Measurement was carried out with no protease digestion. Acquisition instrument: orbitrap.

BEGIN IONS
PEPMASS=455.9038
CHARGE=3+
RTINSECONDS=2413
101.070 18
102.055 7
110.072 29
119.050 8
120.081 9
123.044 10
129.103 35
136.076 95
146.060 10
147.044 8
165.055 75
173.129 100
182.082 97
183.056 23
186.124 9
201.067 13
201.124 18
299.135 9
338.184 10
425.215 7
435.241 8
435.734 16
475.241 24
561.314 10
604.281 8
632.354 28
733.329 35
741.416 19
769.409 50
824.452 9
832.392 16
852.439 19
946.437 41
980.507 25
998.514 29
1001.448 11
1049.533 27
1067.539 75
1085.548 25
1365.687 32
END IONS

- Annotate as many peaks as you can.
  y1 (182.08); b4 (561.31); b5 (632.35); b6 (769.41); b7^2+ (435.73); b8 (998.51); b9 (1085.55); b7-H2O (852.44); b8-H2O (980.51); b9-H2O (1067.54); a6 (741.42); p (1365.69); imm Q (101.07); imm H (110.07); imm Y (136.08)

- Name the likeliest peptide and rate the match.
  1) RYLQAHTQSVY, probability 99%

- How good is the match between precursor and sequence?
  The m/z calculates to 455.9018, so the error is +4.3 ppm.

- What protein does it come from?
  ETS domain-containing transcription factor ERF (ERF, P50548), residues 312 to 322.